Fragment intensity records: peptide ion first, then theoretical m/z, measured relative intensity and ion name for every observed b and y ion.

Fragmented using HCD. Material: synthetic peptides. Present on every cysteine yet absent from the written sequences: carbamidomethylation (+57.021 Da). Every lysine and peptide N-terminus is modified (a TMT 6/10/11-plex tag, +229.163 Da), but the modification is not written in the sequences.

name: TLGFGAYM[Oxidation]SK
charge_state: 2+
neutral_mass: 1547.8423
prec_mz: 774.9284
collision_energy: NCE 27
mz: [331.2179,376.2757,444.3019,463.3078,501.3234,609.8231,610.3431,648.3918,705.4133,773.4065,776.4504,844.4436,901.4651,939.5137,1048.5334,1086.5492,1105.5549,1173.5812,1218.6390]
rel: [0.98,0.41,1.00,0.44,0.59,0.11,0.24,0.81,0.27,0.37,0.56,0.17,0.57,0.29,0.19,0.14,0.57,0.12,0.39]
annotation: ["b1","y1","b2","y2","b3","y9²⁺","y3","b4","b5","y4","b6","y5","y6","b7","y7","b8","y8","b9","y9"]

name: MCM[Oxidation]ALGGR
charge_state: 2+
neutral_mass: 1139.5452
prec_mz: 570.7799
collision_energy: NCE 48
mz: [175.1190,232.1404,289.1619,361.2107,402.2459,473.2831,521.2413,668.2767,739.3138]
rel: [1.00,0.10,0.14,0.49,0.12,0.23,0.38,0.05,0.03]
annotation: ["y1","y2","y3","b1","y4","y5","b2","b3","b4"]

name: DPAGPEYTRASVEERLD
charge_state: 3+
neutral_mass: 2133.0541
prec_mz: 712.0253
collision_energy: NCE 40
mz: [247.1288,345.1971,403.2299,424.2114,442.2499,513.2870,532.2725,570.3085,608.8116,661.3151,667.3613,669.8361,687.8462,737.3804,760.3835,782.8837,796.4039,801.9017,811.3945,846.9130,847.4156,866.4230,895.4394,918.4527,959.4672]
rel: [0.07,1.00,0.16,0.04,0.08,0.19,0.31,0.52,0.07,0.10,0.02,0.14,0.10,0.08,0.05,0.02,0.28,0.20,0.07,0.05,0.17,0.14,1.00,0.20,0.04]
annotation: ["y2","b1","y3","y7²⁺","b2","b3","y4","b4","b9²⁺","y5","b5","y11²⁺","b11²⁺","b12²⁺","y6","y13²⁺","b6","b13²⁺","y14²⁺","y15²⁺","y7","b14²⁺","y16²⁺","y8","b7"]